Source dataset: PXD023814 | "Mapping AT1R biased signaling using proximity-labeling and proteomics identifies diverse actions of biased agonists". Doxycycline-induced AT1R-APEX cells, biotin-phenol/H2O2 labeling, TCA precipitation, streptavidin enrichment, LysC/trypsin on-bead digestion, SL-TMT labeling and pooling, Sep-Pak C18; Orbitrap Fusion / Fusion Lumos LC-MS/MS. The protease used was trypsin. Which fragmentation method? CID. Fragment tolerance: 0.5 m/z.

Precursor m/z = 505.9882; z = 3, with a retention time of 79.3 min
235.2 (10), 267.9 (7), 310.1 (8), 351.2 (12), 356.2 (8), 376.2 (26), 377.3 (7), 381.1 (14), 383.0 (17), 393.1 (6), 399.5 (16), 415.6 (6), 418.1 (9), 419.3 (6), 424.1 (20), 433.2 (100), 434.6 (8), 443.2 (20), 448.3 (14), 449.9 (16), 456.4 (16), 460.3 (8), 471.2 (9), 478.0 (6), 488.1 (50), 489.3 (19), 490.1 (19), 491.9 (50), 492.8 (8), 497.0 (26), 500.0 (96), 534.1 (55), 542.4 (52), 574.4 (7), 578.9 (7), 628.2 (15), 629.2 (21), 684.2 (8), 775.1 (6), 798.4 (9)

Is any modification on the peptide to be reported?
Yes, the peptide is modified: a TMT 6/10/11-plex tag on the N-terminus and a TMT 6/10/11-plex tag on K10.

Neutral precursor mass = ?
Computed: 1514.943 Da. Method: (m/z − 1.00728) × 3.

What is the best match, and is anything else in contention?
1. (tmt)-LLDLLNATGK(tmt), probability 0.98

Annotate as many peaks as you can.
- 376.2: y1
- 433.2: y2
- 534.1: y3
- 267.9: y3 2+
- 399.5: b5 2+
- 491.9: b7 2+
- 542.4: b8 2+
- 351.2: y5-H2O 2+
- 456.4: b6 2+ or b2
- 500.0: precursor-H2O 3+
- 377.3: y1 M+1

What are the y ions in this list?
y1, y2 and y3.

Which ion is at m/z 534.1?
m/z 534.1 represents y3, namely the last 3 residues (TGK), charge 1+.

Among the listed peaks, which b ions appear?
b5, b7 and b8.